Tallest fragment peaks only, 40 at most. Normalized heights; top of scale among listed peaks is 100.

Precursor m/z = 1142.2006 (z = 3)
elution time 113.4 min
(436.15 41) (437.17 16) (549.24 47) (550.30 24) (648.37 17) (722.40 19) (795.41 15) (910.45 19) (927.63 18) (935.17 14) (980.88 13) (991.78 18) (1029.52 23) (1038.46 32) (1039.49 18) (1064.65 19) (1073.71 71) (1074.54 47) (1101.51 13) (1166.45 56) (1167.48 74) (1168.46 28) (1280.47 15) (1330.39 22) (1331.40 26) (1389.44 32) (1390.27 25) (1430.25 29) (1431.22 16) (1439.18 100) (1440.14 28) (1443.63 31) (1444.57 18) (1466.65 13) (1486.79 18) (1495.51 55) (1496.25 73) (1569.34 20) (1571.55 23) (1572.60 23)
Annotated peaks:
y3	436.15
y3 iso1	437.17
y4	549.24
y5	648.37
b4 or b10²⁺	722.40
y6	795.41
y7	910.45
y15²⁺	927.63
b14²⁺	980.88
y16²⁺	991.78
y8	1038.46
y8 iso1	1039.49
b16-H2O²⁺	1064.65
b16²⁺	1073.71
y9	1166.45
b8	1167.48
b8 iso1	1168.46
b9	1330.39
b21²⁺	1389.44
b10	1443.63
b10 iso1	1444.57
b23²⁺	1495.51
b11	1571.55
b11 iso1	1572.60
Putative IDs: {"[TMTpro]-DSSQSENDYLQDC[Carbamidomethyl]LDAIQQDFVIFNR": "90%"}
Formula: C140[13C]7H223N37[15N]2O53S
Share of listed intensity explained: 60%
Backbone bonds with an ion: 13 of 25
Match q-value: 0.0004
Species: Homo sapiens
Order not shown by the fragments: D1-D8, D12-L14, D15-A16, F24-R26

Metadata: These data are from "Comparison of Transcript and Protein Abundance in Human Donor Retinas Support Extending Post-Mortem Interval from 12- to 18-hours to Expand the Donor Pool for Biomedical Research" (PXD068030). The sample derives from Homo sapiens. Recorded for this sample: material: retina (macular punch inferior to fovea); mixed in multiplex: post-mortem interval 12 h and 18 h, 7 donors; fraction: high pH fraction 24% acetonitrile. Proteolysis was carried out with trypsin. MS/MS on Orbitrap Eclipse, fragmentation by CID. Low-resolution MS/MS; allow 0.5 m/z on fragment masses.